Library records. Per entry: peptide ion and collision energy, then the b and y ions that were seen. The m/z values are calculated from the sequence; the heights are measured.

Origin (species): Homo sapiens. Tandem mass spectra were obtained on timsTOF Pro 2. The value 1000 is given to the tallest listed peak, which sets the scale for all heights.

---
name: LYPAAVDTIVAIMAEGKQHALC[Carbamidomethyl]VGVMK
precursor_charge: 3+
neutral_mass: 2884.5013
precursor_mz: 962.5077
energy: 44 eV
ms2:
  277.155: 587  # b2
  374.207: 239  # b3
  434.243: 141  # y4
  445.245: 696  # b4
  507.765: 739  # y9(2+)
  516.282: 826  # b5
  533.312: 130  # y5
  615.350: 109  # b6
  635.842: 467  # y11(2+)
  664.352: 793  # y12(2+)
  693.342: 348  # y6
  764.392: 1000  # y14(2+)
  806.426: 120  # y7
  829.912: 141  # y15(2+)
  872.471: 120  # b17(2+)
  877.463: 239  # y8
  886.454: 250  # y16(2+)
  921.973: 239  # y17(2+)
  971.507: 239  # y18(2+)
  1028.049: 533  # y19(2+)
  1078.573: 750  # y20(2+)
  1136.087: 478  # y21(2+)
  1142.581: 413  # y10
  1185.621: 489  # y22(2+)
  1221.139: 478  # y23(2+)
  1256.658: 783  # y24(2+)
  1305.184: 946  # y25(2+)
  1327.697: 370  # y12

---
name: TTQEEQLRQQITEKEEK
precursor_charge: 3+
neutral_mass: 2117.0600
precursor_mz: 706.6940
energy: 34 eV
ms2:
  203.103: 92  # b2
  276.155: 495  # y2
  405.198: 303  # y3
  460.204: 193  # b4
  493.749: 284  # b8(2+)
  533.293: 615  # y4
  566.796: 633  # y9(2+)
  589.246: 495  # b5
  621.807: 385  # b10(2+)
  644.846: 229  # y10(2+)
  662.336: 202  # y5
  678.349: 321  # b11(2+)
  701.388: 651  # y11(2+)
  717.305: 92  # b6
  763.383: 376  # y6
  765.418: 92  # y12(2+)
  829.939: 569  # y13(2+)
  830.389: 183  # b7
  876.467: 92  # y7
  894.460: 275  # y14(2+)
  921.963: 92  # b15(2+)
  958.490: 1000  # y15(2+)
  986.485: 395  # b16(2+)
  1009.013: 385  # y16(2+)
  1114.549: 202  # b9
  1242.607: 92  # b10
  1355.691: 220  # b11

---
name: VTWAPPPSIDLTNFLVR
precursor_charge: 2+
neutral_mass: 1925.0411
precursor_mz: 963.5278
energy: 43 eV
ms2:
  387.203: 1000  # b3
  458.240: 615  # b4
  555.293: 586  # b5
  652.345: 96  # b6
  836.430: 96  # b8
  862.515: 96  # y7
  977.541: 250  # y8
  1177.658: 336  # y10
  1274.710: 221  # y11
  1371.763: 202  # y12
  1468.816: 635  # y13
  1539.853: 240  # y14

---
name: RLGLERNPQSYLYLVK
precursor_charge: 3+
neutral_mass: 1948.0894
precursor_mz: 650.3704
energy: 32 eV
ms2:
  246.181: 118  # y2
  359.265: 280  # y3
  363.224: 312  # b6(2+)
  420.246: 365  # b7(2+)
  440.298: 118  # b4
  532.802: 290  # b9(2+)
  555.813: 301  # y9(2+)
  569.341: 452  # b5
  576.318: 516  # b10(2+)
  657.849: 538  # b11(2+)
  690.885: 312  # y11(2+)
  714.391: 1000  # b12(2+)
  725.442: 108  # b6
  795.923: 742  # b13(2+)
  839.485: 323  # b7
  840.459: 118  # y14(2+)
  852.465: 957  # b14(2+)
  885.508: 108  # y7
  901.999: 645  # b15(2+)
  1013.567: 516  # y8
  1110.619: 624  # y9

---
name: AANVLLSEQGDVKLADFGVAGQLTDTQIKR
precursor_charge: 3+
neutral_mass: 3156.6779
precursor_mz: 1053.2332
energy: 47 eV
ms2:
  356.193: 712  # b4
  469.277: 740  # b5
  551.814: 671  # y9(2+)
  582.361: 343  # b6
  615.844: 507  # y11(2+)
  645.404: 452  # y5
  669.393: 315  # b7
  693.889: 822  # y13(2+)
  767.423: 493  # y14(2+)
  861.479: 603  # y7
  926.494: 411  # b9
  974.563: 315  # y8
  1030.579: 589  # y19(2+)
  1092.568: 616  # b22(2+)
  1116.603: 945  # y21(2+)
  1149.110: 671  # b23(2+)
  1159.643: 1000  # y10
  1180.632: 507  # y22(2+)
  1230.680: 343  # y11
  1288.669: 178  # y24(2+)
  1329.749: 274  # y12
  1345.211: 521  # y25(2+)
  1386.770: 644  # y13
  1401.753: 589  # y26(2+)
  1509.827: 137  # b15
  1624.854: 151  # b16
  1648.865: 164  # y15

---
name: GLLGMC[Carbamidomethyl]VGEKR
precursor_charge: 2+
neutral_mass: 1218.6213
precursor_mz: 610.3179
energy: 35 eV
ms2:
  284.197: 612  # b3
  303.214: 583  # y2
  341.218: 379  # b4
  472.259: 97  # b5
  489.278: 650  # y4
  588.346: 612  # y5
  731.358: 97  # b7
  748.377: 592  # y6
  879.418: 233  # y7
  936.439: 1000  # y8
  1049.523: 602  # y9

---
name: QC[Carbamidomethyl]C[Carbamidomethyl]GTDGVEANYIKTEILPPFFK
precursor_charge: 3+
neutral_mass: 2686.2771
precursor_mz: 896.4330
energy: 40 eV
ms2:
  289.096: 354  # b2
  294.181: 585  # y2
  318.181: 293  # y5(2+)
  374.723: 390  # y6(2+)
  441.250: 134  # y3
  449.127: 585  # b3
  506.149: 171  # b4
  538.302: 598  # y4
  607.196: 829  # b5
  610.358: 402  # y10(2+)
  635.355: 878  # y5
  666.900: 439  # y11(2+)
  722.223: 342  # b6
  748.432: 708  # y12(2+)
  748.439: 134  # y6
  840.972: 1000  # y14(2+)
  878.313: 646  # b8
  905.493: 342  # y15(2+)
  955.027: 293  # y16(2+)
  983.538: 659  # y17(2+)
  990.566: 146  # y8
  1026.972: 451  # b18(2+)
  1041.051: 524  # y18(2+)
  1078.393: 256  # b10
  1091.575: 146  # y19(2+)
  1091.614: 256  # y9
  1120.086: 573  # y20(2+)
  1200.101: 476  # y21(2+)
  1219.708: 134  # y10
  1280.117: 134  # y22(2+)
  1332.793: 134  # y11
  1355.499: 146  # b12

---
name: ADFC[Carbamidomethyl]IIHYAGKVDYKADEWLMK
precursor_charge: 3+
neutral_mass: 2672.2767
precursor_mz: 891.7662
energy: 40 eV
ms2:
  334.140: 412  # b3
  391.237: 342  # y3
  494.170: 395  # b4
  510.763: 535  # y8(2+)
  577.317: 202  # y4
  592.294: 88  # y9(2+)
  607.254: 1000  # b5
  638.811: 184  # b11(2+)
  649.808: 193  # y10(2+)
  688.345: 482  # b12(2+)
  699.342: 246  # y11(2+)
  706.359: 96  # y5
  720.339: 447  # b6
  745.858: 412  # b13(2+)
  763.390: 132  # y12(2+)
  821.386: 175  # y6
  827.419: 246  # y14(2+)
  857.397: 105  # b7
  891.438: 509  # b15(2+)
  892.423: 562  # y7
  908.951: 474  # y15(2+)
  977.480: 272  # y16(2+)
  984.470: 272  # b17(2+)
  1020.461: 377  # b8
  1020.518: 88  # y8
  1034.022: 404  # y17(2+)
  1090.564: 386  # y18(2+)
  1091.498: 298  # b9
  1142.031: 237  # b19(2+)
  1148.519: 246  # b10
  1170.579: 193  # y19(2+)
  1183.582: 272  # y9
  1198.573: 421  # b20(2+)
  1264.093: 88  # b21(2+)
  1276.614: 368  # b11
  1298.609: 88  # y10
  1375.683: 88  # b12
  1397.677: 219  # y11

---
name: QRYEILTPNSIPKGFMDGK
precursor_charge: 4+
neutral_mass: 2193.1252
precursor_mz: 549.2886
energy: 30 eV
ms2:
  285.167: 909  # b2
  299.139: 432  # y5(2+)
  319.161: 420  # y3
  440.223: 1000  # y8(2+)
  448.230: 466  # b3
  450.202: 239  # y4
  452.748: 420  # b7(2+)
  540.281: 602  # y10(2+)
  577.273: 909  # b4
  597.270: 125  # y5
  597.303: 705  # y11(2+)
  645.829: 909  # y12(2+)
  654.292: 398  # y6
  690.357: 705  # b5
  696.353: 659  # y13(2+)
  782.387: 330  # y7
  803.441: 125  # b6
  879.439: 534  # y8
  904.489: 443  # b7
  992.523: 273  # y9
  1079.555: 432  # y10
  1193.598: 375  # y11

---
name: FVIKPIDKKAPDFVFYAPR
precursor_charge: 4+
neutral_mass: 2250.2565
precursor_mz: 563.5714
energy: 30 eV
ms2:
  247.144: 317  # b2
  272.172: 132  # y2
  343.209: 491  # y3
  506.272: 1000  # y4
  535.342: 60  # b9(2+)
  556.282: 419  # y9(2+)
  653.341: 934  # y5
  676.900: 293  # b12(2+)
  750.435: 138  # b13(2+)
  752.409: 216  # y6
  813.487: 168  # b7
  899.477: 60  # y7
  1069.677: 275  # b9

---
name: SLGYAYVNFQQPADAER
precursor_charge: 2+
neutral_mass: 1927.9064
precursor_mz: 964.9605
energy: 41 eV
ms2:
  258.145: 477  # b3
  375.199: 351  # y3
  421.208: 344  # b4
  490.226: 371  # y4
  492.245: 510  # b5
  561.263: 66  # y5
  655.309: 252  # b6
  658.315: 1000  # y6
  754.377: 159  # b7
  786.374: 377  # y7
  914.433: 86  # y8
  1015.488: 271  # b9
  1061.501: 556  # y9
  1143.547: 73  # b10
  1175.544: 179  # y10
  1271.605: 166  # b11
  1274.612: 364  # y11
  1437.676: 318  # y12
  1439.695: 139  # b13
  1508.713: 132  # y13